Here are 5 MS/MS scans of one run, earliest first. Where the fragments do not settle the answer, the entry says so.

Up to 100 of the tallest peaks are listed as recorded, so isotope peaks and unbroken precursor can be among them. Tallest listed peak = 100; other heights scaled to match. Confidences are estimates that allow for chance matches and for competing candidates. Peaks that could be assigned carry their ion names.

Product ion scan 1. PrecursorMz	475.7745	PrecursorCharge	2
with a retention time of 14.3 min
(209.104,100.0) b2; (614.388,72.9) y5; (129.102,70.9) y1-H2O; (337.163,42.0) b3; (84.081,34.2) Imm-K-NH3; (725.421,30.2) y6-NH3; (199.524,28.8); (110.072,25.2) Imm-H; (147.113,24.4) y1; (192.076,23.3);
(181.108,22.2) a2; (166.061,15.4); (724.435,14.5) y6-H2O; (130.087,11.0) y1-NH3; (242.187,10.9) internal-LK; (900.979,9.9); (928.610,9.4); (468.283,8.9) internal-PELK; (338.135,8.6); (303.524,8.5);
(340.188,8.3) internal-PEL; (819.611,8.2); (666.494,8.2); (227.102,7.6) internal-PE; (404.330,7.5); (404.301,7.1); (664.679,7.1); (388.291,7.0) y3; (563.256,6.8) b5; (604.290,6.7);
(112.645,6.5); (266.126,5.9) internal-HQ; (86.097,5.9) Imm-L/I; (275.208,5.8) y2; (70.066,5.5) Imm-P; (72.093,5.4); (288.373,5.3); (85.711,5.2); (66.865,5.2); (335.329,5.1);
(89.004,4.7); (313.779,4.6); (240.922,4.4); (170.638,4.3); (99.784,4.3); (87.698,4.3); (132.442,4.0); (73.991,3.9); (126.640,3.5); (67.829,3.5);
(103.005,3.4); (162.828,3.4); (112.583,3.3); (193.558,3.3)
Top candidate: AHQPELKK
Certainty: secure, 99%
Calculated mass: 949.5345 Da
Species: Schistosoma mansoni

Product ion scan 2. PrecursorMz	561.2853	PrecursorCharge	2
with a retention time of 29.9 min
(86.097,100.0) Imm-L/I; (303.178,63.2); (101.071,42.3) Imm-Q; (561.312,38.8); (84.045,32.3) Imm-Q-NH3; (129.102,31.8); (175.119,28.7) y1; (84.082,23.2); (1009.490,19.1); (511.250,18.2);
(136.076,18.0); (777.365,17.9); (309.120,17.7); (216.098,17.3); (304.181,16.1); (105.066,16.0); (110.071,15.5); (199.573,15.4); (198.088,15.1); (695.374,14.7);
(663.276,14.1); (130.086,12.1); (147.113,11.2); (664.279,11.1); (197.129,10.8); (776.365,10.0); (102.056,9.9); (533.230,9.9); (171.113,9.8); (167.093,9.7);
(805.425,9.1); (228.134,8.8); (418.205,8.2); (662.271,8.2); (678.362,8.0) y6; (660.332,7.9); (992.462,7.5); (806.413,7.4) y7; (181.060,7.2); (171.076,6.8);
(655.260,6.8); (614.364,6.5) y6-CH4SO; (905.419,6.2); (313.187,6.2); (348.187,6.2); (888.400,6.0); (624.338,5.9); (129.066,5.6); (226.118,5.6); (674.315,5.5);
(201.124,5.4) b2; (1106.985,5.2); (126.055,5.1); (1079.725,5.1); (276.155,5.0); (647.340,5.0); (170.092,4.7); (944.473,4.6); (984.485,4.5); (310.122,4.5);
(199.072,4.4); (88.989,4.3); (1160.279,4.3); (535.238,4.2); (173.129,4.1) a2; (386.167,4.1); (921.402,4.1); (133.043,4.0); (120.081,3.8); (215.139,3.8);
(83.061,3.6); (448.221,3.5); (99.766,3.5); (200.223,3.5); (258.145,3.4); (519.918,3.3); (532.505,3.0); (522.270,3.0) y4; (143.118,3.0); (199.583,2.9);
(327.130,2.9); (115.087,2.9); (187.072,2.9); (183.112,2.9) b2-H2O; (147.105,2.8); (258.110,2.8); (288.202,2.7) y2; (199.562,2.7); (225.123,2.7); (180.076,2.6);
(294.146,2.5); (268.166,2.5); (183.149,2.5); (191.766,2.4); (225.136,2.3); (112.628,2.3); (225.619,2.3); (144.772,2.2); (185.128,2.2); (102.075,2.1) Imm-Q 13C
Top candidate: LSDQGVM[+15.9949]SIR
Certainty: secure, 98%
Calculated mass: 1120.5547 Da

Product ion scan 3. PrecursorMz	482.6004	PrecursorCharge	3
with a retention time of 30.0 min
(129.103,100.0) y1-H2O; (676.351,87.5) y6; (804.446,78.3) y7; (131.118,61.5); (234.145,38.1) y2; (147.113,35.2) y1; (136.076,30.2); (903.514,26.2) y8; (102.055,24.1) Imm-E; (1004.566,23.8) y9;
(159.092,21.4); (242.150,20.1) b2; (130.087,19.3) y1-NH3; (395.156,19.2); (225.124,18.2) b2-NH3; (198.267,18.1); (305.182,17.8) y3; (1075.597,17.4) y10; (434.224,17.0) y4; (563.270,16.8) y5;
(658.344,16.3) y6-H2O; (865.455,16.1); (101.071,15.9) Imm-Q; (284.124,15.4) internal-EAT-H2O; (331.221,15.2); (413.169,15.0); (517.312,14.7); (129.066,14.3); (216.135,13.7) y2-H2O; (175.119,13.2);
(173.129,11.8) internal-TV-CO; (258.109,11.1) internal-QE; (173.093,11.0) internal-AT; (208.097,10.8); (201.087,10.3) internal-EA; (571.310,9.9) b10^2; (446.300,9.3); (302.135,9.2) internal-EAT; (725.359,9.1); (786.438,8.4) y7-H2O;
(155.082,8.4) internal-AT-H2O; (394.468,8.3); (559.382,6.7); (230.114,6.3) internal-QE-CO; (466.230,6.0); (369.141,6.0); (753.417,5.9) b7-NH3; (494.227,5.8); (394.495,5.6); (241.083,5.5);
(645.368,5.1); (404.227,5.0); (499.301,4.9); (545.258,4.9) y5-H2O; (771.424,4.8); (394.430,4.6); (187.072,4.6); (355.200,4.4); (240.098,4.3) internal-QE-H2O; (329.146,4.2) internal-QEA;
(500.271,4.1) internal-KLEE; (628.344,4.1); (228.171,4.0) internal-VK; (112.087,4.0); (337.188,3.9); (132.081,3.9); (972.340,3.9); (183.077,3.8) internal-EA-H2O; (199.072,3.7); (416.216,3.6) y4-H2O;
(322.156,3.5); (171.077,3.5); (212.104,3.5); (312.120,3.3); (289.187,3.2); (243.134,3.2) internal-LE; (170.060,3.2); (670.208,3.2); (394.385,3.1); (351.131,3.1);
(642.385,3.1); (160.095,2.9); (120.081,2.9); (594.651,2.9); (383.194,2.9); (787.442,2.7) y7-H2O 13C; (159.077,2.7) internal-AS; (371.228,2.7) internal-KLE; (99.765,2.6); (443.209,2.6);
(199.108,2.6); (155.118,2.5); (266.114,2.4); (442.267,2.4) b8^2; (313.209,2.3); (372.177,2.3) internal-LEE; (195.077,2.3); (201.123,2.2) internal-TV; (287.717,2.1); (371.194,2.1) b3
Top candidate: LQEATVKLEEASK
Certainty: secure, 99%
Calculated mass: 1444.7773 Da

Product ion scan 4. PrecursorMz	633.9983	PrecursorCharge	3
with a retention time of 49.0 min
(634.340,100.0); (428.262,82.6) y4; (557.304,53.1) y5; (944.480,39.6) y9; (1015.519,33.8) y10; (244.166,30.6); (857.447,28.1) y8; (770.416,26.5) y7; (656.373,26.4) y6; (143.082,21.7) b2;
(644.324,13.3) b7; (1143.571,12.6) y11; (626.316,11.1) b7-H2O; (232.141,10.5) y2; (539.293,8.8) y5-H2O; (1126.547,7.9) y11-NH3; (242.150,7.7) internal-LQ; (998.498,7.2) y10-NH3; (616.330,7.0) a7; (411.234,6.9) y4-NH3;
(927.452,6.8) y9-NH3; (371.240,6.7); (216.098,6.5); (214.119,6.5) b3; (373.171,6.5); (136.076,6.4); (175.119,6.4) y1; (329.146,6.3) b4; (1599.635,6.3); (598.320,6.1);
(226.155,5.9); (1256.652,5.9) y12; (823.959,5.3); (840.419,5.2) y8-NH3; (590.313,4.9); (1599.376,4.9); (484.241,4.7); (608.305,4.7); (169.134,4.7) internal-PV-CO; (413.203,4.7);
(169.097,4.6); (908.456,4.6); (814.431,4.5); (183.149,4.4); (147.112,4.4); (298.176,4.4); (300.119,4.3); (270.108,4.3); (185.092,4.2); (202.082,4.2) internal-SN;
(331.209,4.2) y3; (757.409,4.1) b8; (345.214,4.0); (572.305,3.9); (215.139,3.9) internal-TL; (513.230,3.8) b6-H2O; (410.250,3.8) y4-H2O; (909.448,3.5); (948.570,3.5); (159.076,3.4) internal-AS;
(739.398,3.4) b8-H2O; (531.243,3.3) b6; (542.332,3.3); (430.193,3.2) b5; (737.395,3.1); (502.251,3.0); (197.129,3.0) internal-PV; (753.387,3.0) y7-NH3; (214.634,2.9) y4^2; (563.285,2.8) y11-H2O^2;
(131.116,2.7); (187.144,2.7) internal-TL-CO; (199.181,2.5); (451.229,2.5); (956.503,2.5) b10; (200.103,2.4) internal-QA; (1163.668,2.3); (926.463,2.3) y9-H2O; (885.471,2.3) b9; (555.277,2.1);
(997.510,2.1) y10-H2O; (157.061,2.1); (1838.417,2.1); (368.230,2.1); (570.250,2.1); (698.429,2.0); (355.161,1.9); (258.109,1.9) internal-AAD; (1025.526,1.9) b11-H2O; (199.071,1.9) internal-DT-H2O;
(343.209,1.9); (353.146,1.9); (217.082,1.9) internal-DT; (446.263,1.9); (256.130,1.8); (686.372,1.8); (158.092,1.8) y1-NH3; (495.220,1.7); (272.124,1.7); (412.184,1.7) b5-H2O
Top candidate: AAADTTLLQASSNVEPVGR
Certainty: secure, 99%
Calculated mass: 1898.9698 Da
Species: Schistosoma mansoni

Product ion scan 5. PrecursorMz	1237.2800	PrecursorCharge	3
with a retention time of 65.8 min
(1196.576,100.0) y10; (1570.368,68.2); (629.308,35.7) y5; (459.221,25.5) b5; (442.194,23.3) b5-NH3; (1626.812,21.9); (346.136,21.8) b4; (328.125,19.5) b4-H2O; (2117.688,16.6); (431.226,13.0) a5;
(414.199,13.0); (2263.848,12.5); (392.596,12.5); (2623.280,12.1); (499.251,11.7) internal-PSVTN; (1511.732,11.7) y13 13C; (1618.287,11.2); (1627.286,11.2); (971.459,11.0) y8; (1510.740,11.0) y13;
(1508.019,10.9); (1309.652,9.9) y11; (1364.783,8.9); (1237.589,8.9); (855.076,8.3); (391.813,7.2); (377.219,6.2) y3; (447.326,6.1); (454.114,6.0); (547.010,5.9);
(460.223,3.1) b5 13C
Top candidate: SGSNLPSVTNPDGLREDTIFVSNLPQNIDHDVMK
Certainty: uncertain, 60%

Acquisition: Organism(s): Schistosoma mansoni. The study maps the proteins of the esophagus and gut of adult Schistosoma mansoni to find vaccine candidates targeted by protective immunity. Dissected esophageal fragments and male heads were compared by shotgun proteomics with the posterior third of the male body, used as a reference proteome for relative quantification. Conditions of this sample: material: esophageal fragment; time: adult, 45 days after mouse infection. Cleaved with trypsin.